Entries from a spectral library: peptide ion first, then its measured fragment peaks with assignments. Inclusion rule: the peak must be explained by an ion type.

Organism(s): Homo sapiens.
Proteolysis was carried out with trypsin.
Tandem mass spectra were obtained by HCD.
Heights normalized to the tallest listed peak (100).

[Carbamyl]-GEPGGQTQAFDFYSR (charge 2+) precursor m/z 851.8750
737.342|100 = y(13)^2
340.162|94 = int. PGGQ
905.416|92 = y(7)
1134.522|87 = y(9)
572.283|81 = y(4)
834.378|61 = y(6)
1033.474|54 = y(8)
687.310|47 = y(5)
212.103|45 = int. PGG
175.119|40 = y(1)
155.082|39 = int. PG
262.151|39 = y(2)
1376.627|37 = y(12)
728.833|34 = y(13)-NH3^2
425.214|30 = y(3)
728.336|28 = y(13)-H2O^2
120.081|26 = Imm-F
102.055|22 = Imm-E
1319.604|21 = y(11)
1016.453|19 = b(10)
136.076|17 = Imm-Y
101.071|17 = Imm-Q
569.270|17 = int. PGGQTQ
127.087|15 = int. PG-CO
441.211|14 = int. PGGQT
1473.679|14 = y(13)
1262.587|14 = y(10)
251.103|12 = int. YS
243.108|10 = int. GGQ
230.077|9 = b(2)
623.283|9 = y(10)-NH3^2
1015.461|9 = y(8)-H2O
186.087|9 = int. GQ
230.112|8 = int. QT
245.124|8 = y(2)-NH3
101.035|7 = b(1)
1359.612|7 = y(12)-H2O iso1
1245.546|7 = y(10)-NH3
1117.501|7 = y(9)-NH3
1116.504|6 = y(9)-H2O
1358.613|6 = y(12)-H2O
115.051|5 = int. GG
Match confidence: 99%

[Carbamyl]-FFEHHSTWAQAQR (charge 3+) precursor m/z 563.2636
120.081|100 = Imm-F
163.087|41 = a(1)
159.092|39 = Imm-W
573.310|36 = y(5)
175.119|33 = y(1)
502.274|24 = y(4)
947.468|18 = y(8)
759.390|16 = y(6)
374.214|16 = y(3)
191.081|14 = b(1)
1084.525|12 = y(9)
275.124|10 = int. HH
414.177|10 = int. FEH
860.439|10 = y(7)
267.109|9 = int. EH
485.246|6 = y(4)-NH3
271.140|6 = int. AQA
200.102|6 = int. AQ
286.151|6 = y(2)-NH3
225.098|6 = int. HS
158.092|6 = y(1)-NH3
303.177|5 = y(2)
542.768|5 = y(9)^2
533.763|4 = y(9)-H2O^2
604.252|4 = b(4)
611.299|4 = y(10)^2
247.130|4 = int. HH-CO
556.285|4 = y(5)-NH3
484.266|2 = y(4)-H2O
842.426|2 = y(7)-H2O
249.098|2 = int. EH-H2O
930.443|2 = y(8)-NH3
1067.506|2 = y(9)-NH3
749.348|2 = y(12)^2
551.236|2 = int. FEHH
512.228|1 = int. HSTW
Match confidence: 99%

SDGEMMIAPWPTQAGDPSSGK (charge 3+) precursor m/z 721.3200
475.253|100 = y(5)
1044.501|64 = y(11)
522.755|42 = y(11)^2
284.140|38 = int. PW
647.305|31 = y(7)
718.340|30 = y(8)
699.839|30 = y(14)^2
651.215|24 = b(6)
159.092|23 = Imm-W
1026.494|23 = y(11)-H2O
256.146|22 = int. PW-CO
655.316|21 = y(13)-H2O^2
947.446|18 = y(10)
690.834|17 = y(14)-H2O^2
829.366|16 = y(9)-NH3
389.131|15 = b(4)
664.317|14 = y(13)^2
846.397|13 = y(9)
764.301|13 = b(7)
355.177|13 = int. APW
570.253|11 = int. PTQAGD
318.112|11 = int. GEM
502.161|10 = b(5)-H2O
615.792|10 = y(12)^2
514.244|10 = y(11)-NH3^2
260.087|10 = b(3)
633.203|10 = b(6)-H2O
203.067|9 = b(2)
309.157|9 = int. PTQ-H2O
835.342|9 = b(8)
187.072|6 = int. GE
1327.636|6 = y(13)
520.178|5 = b(5)
371.120|5 = b(4)-H2O
169.097|5 = int. AP
746.287|5 = b(7)-H2O
513.749|5 = y(11)-H2O^2
302.099|5 = int. DGE
291.166|4 = y(3)
263.089|4 = int. MM
681.337|4 = int. PWPTQA
199.108|4 = int. PT
1309.619|4 = y(13)-H2O
433.139|4 = int. DGEM
361.135|4 = a(4)
376.175|4 = int. MMI
204.135|3 = y(2)
1230.569|3 = y(12)
327.167|3 = int. PTQ
147.113|3 = y(1)
129.103|3 = y(1)-H2O
457.246|3 = y(5)-H2O
242.077|3 = b(3)-H2O
175.072|3 = a(2)
141.102|3 = int. AP-CO
171.113|3 = int. PT-CO
181.097|2 = int. PT-H2O
130.087|2 = y(1)-NH3
Match confidence: 99%